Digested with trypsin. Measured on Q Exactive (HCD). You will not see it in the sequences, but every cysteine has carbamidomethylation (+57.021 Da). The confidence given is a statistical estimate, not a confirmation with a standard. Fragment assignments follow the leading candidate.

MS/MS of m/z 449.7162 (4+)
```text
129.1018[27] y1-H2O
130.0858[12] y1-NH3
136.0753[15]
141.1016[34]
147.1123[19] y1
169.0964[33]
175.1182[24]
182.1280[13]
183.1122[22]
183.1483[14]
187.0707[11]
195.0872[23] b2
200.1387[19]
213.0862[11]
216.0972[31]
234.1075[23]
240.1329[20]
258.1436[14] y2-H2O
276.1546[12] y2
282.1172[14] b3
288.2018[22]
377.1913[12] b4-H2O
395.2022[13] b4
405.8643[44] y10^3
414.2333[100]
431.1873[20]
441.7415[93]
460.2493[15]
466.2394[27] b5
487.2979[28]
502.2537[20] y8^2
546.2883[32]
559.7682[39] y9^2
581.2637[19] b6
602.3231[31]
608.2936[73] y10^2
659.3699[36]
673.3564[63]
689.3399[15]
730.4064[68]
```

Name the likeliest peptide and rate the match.
- GHSLADPDELRAEEEK, probability 99%

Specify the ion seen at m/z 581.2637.
m/z 581.2637 is identified as b6, representing the first 6 residues (GHSLAD), charge 1+.

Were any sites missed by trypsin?
Count: 1. Location: after R11.

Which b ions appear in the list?
b2, b3, b4, b5 and b6.

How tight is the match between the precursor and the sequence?
We calculate m/z 449.7169, so the error is -1.5 ppm.